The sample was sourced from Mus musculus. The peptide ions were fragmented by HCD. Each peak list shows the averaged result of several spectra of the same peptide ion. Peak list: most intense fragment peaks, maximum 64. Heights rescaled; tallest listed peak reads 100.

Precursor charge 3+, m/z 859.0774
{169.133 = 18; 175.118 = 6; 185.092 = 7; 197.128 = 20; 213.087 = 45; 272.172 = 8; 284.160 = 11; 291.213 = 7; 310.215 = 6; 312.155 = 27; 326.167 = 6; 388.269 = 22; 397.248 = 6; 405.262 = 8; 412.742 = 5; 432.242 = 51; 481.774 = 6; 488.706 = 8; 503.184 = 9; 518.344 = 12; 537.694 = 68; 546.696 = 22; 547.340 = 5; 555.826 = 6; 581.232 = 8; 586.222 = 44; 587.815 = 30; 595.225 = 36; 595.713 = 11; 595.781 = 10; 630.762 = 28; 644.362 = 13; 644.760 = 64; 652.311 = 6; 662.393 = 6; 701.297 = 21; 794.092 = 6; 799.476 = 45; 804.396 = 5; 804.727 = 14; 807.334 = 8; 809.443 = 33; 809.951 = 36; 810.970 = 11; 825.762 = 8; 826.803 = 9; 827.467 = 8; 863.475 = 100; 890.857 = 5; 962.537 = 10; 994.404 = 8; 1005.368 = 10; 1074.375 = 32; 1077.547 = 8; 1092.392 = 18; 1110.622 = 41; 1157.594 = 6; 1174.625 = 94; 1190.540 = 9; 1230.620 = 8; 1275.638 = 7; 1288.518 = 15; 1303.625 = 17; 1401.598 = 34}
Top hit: [+144.1021]-RC[+57.0215]S[+79.9663]DDFSPVLPDVPTM[+15.9949]INK[+144.1021]
ID confidence: 80%
Close rivals: [+144.1021]-RC[+57.0215]SDDFS[+79.9663]PVLPDVPTM[+15.9949]INK[+144.1021], probability 15%
The fragments leave the site open.
Source protein: Zinc finger FYVE domain-containing protein 16 (Zfyve16, Q80U44)
Residues: 882-900
Peak annotations (best match):
* 169.133 = internal-PV-CO
* 185.092 = internal-SP
* 197.128 = internal-PV
* 213.087 = internal-PD
* 284.160 = internal-SPV
* 291.213 = y(1)+
* 310.215 = internal-PVL
* 312.155 = internal-PDV
* 326.167 = internal-LPD
* 397.248 = internal-SPVL
* 405.262 = y(2)+
* 432.242 = y(6)++
* 481.774 = y(7)++
* 503.184 = b(6)++
* 518.344 = y(3)+
* 537.694 = b(7)-H2O++
* 546.696 = b(7)++
* 586.222 = b(8)-H2O++
* 587.815 = y(9)++
* 595.225 = b(8)++
* 595.781 = b(9)-H3PO4++
* 644.362 = y(10)++
* 644.760 = b(9)++
* 652.311 = b(10)-H3PO4++
* 701.297 = b(10)++
* 799.476 = y(6)-CH4SO+
* 807.334 = b(12)++
* 863.475 = y(6)+
* 962.537 = y(7)+
* 994.404 = b(7)-H3PO4+
* 1005.368 = b(6)+
* 1074.375 = b(7)-H2O+
* 1077.547 = y(8)+
* 1092.392 = b(7)+
* 1110.622 = y(9)-CH4SO+
* 1157.594 = y(9)-NH3+
* 1174.625 = y(9)+
* 1190.540 = b(9)-H3PO4+
* 1288.518 = b(9)+
* 1303.625 = b(10)-H3PO4+
* 1401.598 = b(10)+